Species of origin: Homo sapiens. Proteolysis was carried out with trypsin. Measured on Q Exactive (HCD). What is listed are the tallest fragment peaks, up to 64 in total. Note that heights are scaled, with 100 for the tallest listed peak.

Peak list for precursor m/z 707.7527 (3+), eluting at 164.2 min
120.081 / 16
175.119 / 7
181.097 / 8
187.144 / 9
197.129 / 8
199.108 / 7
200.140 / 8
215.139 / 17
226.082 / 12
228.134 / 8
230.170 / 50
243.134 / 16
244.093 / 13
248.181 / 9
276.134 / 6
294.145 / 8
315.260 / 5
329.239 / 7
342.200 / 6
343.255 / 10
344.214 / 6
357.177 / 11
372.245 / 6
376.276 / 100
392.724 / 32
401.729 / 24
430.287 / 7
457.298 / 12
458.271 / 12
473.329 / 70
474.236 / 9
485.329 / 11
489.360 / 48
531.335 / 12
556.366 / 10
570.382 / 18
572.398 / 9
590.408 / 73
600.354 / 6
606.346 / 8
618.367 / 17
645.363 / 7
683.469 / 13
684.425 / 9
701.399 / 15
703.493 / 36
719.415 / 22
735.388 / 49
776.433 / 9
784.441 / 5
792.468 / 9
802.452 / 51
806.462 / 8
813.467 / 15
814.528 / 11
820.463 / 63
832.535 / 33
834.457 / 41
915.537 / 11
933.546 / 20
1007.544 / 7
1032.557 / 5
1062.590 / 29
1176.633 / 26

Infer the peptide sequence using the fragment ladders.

For precursor m/z 707.7527 and charge 3+: neutral mass 2120.236 Da.

y series, C-terminal residue first, counted from water plus a proton (19.018):
y1 376.276: +357.258 = K(+229.16)
y2 489.360: +113.084 = L/I
y3 590.408: +101.048 = T
y4 703.493: +113.085 = L/I
y5 832.535: +129.042 = E
Interval from the last y ion to the full peptide (MH+): 1288.71 = an unresolved gap

Beginning at a proton (1.007), read the b ions from the N-terminus:
b1 343.255: +342.248 = L/I with the terminal +229.16
b2 430.287: +87.032 = S
b3 531.335: +101.048 = T
b4 618.367: +87.032 = S
b5 719.415: +101.048 = T
b6 820.463: +101.048 = T
b7 933.546: +113.083 = L/I
b8 1062.590: +129.044 = E
b9 1176.633: +114.043 = N

From b 1176.633, y 832.535 and the neutral mass: 113.08 = L/I

Answer: the peptide is [TMT6plex]-LSTSTTIENIEITIK[TMT6plex], with calculated mass 2120.235 Da. Caveat: nothing in these steps tells L from I.

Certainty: 99%
Peaks accounted for: 376.276 = y1 | 590.408 = y3 | 820.463 = b6 | 802.452 = b6-H2O | 230.170 = cleaved tag | 489.360 = y2 | 703.493 = y4 | 832.535 = y5 | 1062.590 = b8 | 1176.633 = b9 | 719.415 = b5 | 933.546 = b7 | 215.139 = int(TI) | 618.367 = b4 | 243.134 = int(IE) | 701.399 = b5-H2O | 244.093 = int(EN) | 531.335 = b3 | 226.082 = int(EN-H2O) | 357.177 = int(IEN) | 915.537 = b7-H2O | 814.528 = y5-H2O | 343.255 = b1 | 572.398 = y3-H2O | 187.144 = int(TI-CO) | 792.468 = a6 | 228.134 = int(NI) | 197.129 = int(TI-H2O) | 200.140 = int(NI-CO) | 430.287 = b2 | 600.354 = b4-H2O | 315.260 = a1